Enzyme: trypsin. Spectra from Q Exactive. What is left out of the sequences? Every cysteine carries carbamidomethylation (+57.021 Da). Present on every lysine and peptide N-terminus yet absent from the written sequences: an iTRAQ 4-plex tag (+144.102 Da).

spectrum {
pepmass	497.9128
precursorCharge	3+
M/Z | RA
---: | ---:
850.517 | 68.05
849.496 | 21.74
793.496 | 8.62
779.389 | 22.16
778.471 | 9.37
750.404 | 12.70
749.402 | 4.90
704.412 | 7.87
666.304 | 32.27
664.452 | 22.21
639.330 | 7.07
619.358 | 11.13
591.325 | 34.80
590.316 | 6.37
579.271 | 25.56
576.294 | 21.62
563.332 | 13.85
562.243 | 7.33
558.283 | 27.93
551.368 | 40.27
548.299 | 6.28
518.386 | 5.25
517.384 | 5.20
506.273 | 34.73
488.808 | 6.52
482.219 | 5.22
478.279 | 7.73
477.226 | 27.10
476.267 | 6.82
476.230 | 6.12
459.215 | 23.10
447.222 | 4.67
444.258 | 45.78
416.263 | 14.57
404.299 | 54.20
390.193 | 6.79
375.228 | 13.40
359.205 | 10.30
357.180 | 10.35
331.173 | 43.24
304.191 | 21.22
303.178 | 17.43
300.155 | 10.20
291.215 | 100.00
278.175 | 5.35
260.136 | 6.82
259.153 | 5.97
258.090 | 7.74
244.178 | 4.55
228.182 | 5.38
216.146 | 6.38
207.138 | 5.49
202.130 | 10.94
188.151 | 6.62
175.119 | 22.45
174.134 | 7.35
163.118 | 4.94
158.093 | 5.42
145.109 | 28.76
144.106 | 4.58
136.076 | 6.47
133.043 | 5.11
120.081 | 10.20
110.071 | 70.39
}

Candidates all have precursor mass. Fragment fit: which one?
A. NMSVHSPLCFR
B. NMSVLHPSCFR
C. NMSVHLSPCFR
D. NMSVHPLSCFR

Result: C, NMSVHLSPCFR.

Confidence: 0.99
Ion assignments: immonium H at 110.071; y(5) at 666.304; whole tag at 145.109; b(4)-H2O at 558.283; b(3) at 477.226; y(4) at 579.271; b(3)-H2O at 459.215; y(1) at 175.119; y(6) at 779.389; b(4) at 576.294; b(5)++ at 357.180; immonium F at 120.081; y(4)-NH3 at 562.243; b(2) at 390.193; a(4) at 548.299; b(1) at 259.153; y(1)-NH3 at 158.093; y(3) at 482.219; immonium C(cam) at 133.043